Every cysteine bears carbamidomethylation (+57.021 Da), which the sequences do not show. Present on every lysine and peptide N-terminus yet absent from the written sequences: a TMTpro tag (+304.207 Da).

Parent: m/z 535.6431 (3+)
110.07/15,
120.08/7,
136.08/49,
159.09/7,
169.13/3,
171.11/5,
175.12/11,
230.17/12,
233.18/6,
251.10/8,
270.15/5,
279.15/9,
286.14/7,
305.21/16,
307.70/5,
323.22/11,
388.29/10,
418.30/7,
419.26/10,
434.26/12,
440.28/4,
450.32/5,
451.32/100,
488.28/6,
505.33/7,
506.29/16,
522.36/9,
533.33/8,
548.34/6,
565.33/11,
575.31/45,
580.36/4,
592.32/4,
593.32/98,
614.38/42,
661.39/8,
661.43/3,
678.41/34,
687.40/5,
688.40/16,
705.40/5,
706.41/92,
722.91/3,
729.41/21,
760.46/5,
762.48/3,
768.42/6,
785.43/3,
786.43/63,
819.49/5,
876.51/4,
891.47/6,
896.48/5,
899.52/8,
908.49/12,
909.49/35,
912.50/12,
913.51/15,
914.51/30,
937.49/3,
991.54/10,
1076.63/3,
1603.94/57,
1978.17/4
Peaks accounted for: 451.32 y(1) +K, 614.38 y(2) +Y, 307.70 y(2) 2+, 729.41 y(3) +D, 786.43 y(4) +G, 899.52 y(5) +I, 419.26 b(1) +N, 506.29 b(2) +S, 593.32 b(3) +S, 706.41 b(4) +I, 819.49 b(5) +I, 876.51 b(6) +G, 991.54 b(7) +D, 768.42 y(4)-H2O, 488.28 b(2)-H2O, 575.31 b(3)-H2O, 688.40 b(4)-H2O, 565.33 a(3), 678.41 a(4), 171.11 internal IG, 286.14 internal IGD, 136.08 Y immonium, 305.21 intact tag
Rank 1: NSSIIGDYK (confidence 0.99)
PTMs: only the fixed ones
Formula: C59[13C]14H119N13[15N]4O22
Monoisotopic mass: 1603.9067 Da
Error: +0.5 ppm
Explained intensity: 63%
Cleavages seen: 8 of 8
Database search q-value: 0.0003
From protein: RAB GTPase activating protein 1 (Rabgap1, D3ZX42)
Residues: 926-934
Taxon: Rattus norvegicus
Measured neutral mass: 1603.907 Da
Order not fixed by the main ion series: none

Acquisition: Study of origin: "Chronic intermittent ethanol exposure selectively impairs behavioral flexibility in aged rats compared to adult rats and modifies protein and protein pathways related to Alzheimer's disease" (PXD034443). The sample was obtained from Rattus norvegicus. Sample conditions: material: hippocampus; time: young adult (8 weeks old at start); tmt mix: ethanol gavage and water gavage rats; fraction: 5. The digestion used trypsin. Acquired on Q Exactive HF.